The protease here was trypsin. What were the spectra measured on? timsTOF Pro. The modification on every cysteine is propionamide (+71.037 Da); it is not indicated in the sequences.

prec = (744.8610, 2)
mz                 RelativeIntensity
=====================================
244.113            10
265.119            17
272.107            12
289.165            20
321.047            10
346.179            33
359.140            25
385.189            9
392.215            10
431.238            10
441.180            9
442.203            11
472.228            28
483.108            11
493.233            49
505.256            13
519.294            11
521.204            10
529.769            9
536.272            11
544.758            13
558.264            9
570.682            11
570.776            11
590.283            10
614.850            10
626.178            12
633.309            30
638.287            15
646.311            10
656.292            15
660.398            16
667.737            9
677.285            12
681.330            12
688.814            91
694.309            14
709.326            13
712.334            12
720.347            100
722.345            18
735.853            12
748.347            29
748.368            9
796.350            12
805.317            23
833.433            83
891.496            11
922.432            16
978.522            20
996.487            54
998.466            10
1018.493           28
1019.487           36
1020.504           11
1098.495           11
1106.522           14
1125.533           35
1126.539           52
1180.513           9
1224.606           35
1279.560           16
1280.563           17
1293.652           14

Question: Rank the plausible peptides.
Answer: YTVEYLSNMVGGR
Conf.: 0.99

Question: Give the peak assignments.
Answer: 265.12 = b2+, 289.17 = y3+, 346.18 = b3-H2O+, 493.23 = b4+, 633.31 = y6+, 638.29 = b5-H2O+, 656.29 = b5+, 720.35 = y7+, 735.85 = precursor-H2O++, 833.43 = y8+, 996.49 = y9+, 1125.53 = y10+, 1224.61 = y11+